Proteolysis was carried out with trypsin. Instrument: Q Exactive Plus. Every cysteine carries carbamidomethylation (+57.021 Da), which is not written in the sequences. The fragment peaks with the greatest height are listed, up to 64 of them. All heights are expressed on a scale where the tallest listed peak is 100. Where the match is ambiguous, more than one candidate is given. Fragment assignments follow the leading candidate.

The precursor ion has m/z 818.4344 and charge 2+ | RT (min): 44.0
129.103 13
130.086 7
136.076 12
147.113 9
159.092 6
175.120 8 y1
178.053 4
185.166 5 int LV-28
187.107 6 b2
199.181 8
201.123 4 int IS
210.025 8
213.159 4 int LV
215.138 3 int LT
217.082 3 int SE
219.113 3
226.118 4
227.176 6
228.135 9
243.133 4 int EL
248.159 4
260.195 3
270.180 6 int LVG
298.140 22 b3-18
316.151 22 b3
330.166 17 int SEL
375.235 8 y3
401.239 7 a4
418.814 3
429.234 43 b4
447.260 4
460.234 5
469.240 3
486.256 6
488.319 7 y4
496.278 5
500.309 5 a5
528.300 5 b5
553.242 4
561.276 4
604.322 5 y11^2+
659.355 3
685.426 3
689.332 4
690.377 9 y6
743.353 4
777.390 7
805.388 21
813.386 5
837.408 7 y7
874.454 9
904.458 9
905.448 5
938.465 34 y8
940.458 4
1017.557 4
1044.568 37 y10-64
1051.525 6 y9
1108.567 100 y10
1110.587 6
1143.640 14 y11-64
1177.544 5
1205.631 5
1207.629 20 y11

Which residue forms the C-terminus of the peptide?
Residue: arginine (R).

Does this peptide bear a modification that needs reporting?
Yes, report oxidation on M9.

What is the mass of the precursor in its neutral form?
The value is 1634.854 Da, the product of (m/z − 1.00728) and 2.

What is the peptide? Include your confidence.
VSELVGLTM(ox)SDISLR (99%)

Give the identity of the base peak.
You are looking at y10 at m/z 1108.567, which corresponds to the last 10 residues (GLTMSDISLR), charge 1+.

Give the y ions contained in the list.
y1, y3, y4, y6, y7, y8, y9, y10 and y11.

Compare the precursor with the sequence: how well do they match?
Using the theoretical m/z of 818.4347, one obtains an error of -0.4 ppm.